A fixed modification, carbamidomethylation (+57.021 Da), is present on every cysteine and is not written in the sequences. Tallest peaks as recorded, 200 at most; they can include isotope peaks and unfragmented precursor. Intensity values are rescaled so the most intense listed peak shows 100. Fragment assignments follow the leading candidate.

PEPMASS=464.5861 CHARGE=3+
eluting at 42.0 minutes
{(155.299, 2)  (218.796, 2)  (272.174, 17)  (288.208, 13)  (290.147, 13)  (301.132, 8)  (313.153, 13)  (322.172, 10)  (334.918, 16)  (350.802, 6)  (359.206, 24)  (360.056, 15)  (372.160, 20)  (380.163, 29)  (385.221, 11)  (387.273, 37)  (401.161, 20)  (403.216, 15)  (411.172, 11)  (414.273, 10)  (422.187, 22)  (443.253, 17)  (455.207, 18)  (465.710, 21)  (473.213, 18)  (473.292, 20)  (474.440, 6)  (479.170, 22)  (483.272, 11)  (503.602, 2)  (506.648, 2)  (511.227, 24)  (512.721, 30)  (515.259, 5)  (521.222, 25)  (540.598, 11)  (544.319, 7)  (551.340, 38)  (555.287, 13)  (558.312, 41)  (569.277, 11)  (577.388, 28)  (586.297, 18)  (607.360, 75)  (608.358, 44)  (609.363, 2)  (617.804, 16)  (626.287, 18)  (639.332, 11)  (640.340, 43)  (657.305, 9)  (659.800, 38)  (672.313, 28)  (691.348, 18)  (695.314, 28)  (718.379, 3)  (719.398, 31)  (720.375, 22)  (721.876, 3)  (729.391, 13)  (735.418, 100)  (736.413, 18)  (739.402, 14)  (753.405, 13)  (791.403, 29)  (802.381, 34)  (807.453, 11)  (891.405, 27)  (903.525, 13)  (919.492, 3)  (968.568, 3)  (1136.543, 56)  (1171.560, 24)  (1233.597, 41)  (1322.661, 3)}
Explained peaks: y2 (288.208) | y3 (387.273) | b4-H2O (455.207) | b4 (473.213) | b5-NH3 (569.277) | b5 (586.297) | y5 (607.360) | y5 isotope (608.358) | y5 2nd isotope (609.363) | b6-H2O (639.332) | y6-NH3 (718.379) | y6 (735.418)
Match: TANWLAQGYVLR
Probability correct: 0.99
Molecular formula: C64H98N18O17
Calculated mass: 1390.7357 Da
Precursor mass error: +0.5 ppm
Explained intensity: 23%
Bonds covered: 6 of 11
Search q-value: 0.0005
Observed mass: 1390.736 Da

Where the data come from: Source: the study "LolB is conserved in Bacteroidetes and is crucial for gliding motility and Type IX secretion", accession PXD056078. The sample was sourced from Flavobacterium johnsoniae. Protease: trypsin. Tandem mass spectra were obtained on timsTOF Pro.